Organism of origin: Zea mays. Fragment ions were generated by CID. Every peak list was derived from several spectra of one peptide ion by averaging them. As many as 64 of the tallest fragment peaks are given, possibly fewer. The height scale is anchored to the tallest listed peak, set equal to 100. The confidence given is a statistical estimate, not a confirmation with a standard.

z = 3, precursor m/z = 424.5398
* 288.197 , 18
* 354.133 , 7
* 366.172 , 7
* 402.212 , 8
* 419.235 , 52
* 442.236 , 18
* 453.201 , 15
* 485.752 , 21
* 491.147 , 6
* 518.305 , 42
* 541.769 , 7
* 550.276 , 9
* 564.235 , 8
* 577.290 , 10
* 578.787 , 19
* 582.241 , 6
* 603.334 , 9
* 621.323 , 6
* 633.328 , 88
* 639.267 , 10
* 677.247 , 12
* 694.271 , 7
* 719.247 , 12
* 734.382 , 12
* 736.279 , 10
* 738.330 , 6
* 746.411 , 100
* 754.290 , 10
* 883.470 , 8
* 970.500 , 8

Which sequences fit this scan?
#1 DGESHLDVMLR (almost certain)

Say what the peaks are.
288.20 = y2; 354.13 = internal-ESH; 366.17 = internal-HLD; 402.21 = y3-NH3; 419.24 = y3; 442.24 = y7^2; 453.20 = internal-SHLD; 485.75 = y8^2; 518.31 = y4; 541.77 = y9-NH3^2; 550.28 = y9^2; 578.79 = y10^2; 633.33 = y5; 639.27 = b6; 736.28 = b7-H2O; 746.41 = y6; 754.29 = b7; 883.47 = y7; 970.50 = y8